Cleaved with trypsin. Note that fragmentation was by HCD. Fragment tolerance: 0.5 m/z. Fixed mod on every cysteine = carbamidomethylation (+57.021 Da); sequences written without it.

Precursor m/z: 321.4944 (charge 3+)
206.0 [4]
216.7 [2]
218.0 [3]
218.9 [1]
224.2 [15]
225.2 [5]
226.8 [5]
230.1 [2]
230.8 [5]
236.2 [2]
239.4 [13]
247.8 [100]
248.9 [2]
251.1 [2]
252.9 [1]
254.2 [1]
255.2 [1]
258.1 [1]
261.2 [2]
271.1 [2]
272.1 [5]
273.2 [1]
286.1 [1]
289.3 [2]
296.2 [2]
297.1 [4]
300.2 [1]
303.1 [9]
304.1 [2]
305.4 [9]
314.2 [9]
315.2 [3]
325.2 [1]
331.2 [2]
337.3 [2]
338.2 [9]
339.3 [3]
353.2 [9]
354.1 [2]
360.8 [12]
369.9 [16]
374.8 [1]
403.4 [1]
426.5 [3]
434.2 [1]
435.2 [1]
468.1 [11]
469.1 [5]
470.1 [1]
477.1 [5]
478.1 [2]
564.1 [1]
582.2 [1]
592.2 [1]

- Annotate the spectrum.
  247.8,y3++
305.4,y4++
314.2,y2-NH3
331.2,y2
360.8,y5-H2O++
369.9,y5++
426.5,y6++

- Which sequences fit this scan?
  {"[-17.0265]-QLEDYRR": "98%"}

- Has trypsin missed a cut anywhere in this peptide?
  1 missed: after R6.

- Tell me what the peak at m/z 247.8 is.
  The signal at m/z 247.8 is annotated y3++: the last 3 residues (YRR), charge 2+.

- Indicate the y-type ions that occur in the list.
  y2, y3, y4, y5 and y6.